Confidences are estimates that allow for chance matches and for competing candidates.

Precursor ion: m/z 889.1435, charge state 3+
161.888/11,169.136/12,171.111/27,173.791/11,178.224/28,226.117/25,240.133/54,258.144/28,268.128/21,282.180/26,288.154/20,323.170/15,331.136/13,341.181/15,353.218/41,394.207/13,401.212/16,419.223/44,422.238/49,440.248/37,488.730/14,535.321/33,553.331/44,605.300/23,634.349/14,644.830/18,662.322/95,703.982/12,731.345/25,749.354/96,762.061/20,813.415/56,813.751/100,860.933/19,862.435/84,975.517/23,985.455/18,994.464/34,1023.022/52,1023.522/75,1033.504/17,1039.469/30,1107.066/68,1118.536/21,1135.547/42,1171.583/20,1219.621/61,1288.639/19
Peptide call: VKPGAPAPVQAFVDHGVDFVSATSLR [possible, 60%]
Precursor neutral mass: 2664.409 Da
Fragment ions: 813.751 is y24^3+i; 1023.522 is y19^2+i; 1107.066 is y21^2; 1219.621 is y24^2; 813.415 is y24^3; 1023.022 is y19^2; 860.933 is y16^2; 644.830 is y12^2; 634.349 is y6
Probably co-isolated: VASISLPTSC(cam)ASAGTQC(cam)LISGWGNTK/3 at m/z 889.44, with 171.111 is b2; 258.144 is b3; 419.223 is y4; 605.300 is y5; 662.322 is y6; 749.354 is y7; 862.435 is y8; 975.517 is y9; 1135.547 is y10

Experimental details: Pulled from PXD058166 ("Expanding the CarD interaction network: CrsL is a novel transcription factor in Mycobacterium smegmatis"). The sample was prepared from Mycolicibacterium smegmatis. Recorded for this sample: material: cells; genotype: ApeB-FLAG; treatment: anhydrotetracycline induction; dose: 10 ng/mL anhydrotetracycline; time: stationary phase (24 h); medium: Middlebrook 7H9 with 0.2% glycerol and 0.05% Tween 80; extract: anti-FLAG immunoprecipitation eluate. Peptides were produced with trypsin as the protease. Acquired on Orbitrap Fusion Lumos with HCD.